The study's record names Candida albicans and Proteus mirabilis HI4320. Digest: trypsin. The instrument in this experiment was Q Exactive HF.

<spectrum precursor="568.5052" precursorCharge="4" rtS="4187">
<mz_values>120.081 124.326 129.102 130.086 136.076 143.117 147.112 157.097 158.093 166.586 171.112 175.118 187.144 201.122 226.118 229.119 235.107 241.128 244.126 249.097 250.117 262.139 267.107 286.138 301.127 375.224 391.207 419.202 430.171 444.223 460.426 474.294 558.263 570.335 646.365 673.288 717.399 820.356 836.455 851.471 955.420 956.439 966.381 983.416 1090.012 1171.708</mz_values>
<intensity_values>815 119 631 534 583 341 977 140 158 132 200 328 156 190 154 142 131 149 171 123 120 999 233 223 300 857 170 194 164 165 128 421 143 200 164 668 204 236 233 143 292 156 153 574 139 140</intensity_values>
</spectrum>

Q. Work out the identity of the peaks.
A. immonium F at 120.081, y1-H2O at 129.102, y1-NH3 at 130.086, immonium Y at 136.076, y1 at 147.112, LD-CO internal at 201.122, LD internal at 229.119, b2-NH3 at 241.128, y2-H2O at 244.126, HE-H2O internal at 249.097, y2 at 262.139, HE internal at 267.107, YH internal at 301.127, y3 at 375.224, YHE internal at 430.171, b4 at 444.223, y4 at 474.294, b5 at 558.263, b6 at 673.288, b7 at 820.356, a8 at 955.420, b8-NH3 at 966.381, b8 at 983.416

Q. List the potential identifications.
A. TREGNDFYHEMTDSNVLDK (confidence 0.99)

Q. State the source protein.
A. ATP synthase subunit beta (atpD, B4F0E7, Proteus mirabilis), residues 184 to 202.

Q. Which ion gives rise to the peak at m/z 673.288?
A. The signal at m/z 673.288 is annotated b6: the first 6 residues (TREGND), charge 1+.